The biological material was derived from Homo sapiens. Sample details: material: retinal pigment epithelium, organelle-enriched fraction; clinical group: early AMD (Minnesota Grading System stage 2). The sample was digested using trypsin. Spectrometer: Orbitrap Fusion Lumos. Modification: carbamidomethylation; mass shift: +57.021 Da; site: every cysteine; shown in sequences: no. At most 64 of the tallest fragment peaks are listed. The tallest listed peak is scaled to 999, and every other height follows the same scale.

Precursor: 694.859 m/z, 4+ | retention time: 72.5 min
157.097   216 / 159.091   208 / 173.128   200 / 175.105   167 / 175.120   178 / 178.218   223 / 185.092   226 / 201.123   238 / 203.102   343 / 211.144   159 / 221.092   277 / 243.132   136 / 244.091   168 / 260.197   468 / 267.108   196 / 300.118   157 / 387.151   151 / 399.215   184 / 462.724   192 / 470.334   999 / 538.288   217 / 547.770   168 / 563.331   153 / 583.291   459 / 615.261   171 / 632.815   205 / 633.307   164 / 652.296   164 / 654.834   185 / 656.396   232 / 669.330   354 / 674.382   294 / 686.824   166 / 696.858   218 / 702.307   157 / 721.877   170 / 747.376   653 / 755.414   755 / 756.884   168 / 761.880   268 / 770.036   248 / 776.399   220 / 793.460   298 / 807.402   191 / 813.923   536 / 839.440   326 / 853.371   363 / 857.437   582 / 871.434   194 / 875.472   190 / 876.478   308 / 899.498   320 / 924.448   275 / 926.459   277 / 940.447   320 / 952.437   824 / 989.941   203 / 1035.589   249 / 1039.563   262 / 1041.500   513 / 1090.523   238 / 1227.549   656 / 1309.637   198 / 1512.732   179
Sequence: KTVAYHEAGHAVAGWYLEHADPLLK [fairly high]
Mods: none
Elemental formula: C129H190N34O35
Monoisotopic mass: 2775.4133 Da
Explained intensity: 23%
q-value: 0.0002
From protein: Mitochondrial inner membrane m-AAA protease component AFG3L2 (AFG3L2, Q9Y4W6)
Residues: 569-593
Taxon: Homo sapiens
Residues the ladder does not order: K1-H10, A13-G14, W15-Y16, L17-E18, A20-D21, P22-L23, L24-K25
Peak assignments:
* 260.197 = y2+
* 470.334 = y4+
* 656.396 = y6+
* 793.460 = y7+
* 1035.589 = y9+
* 756.884 = y13++
* 547.770 = b10++
* 583.291 = b11++
* 632.815 = b12++
* 696.858 = b14++
* 871.434 = b16++
* 940.447 = b9-NH3+
* 159.091 = immonium W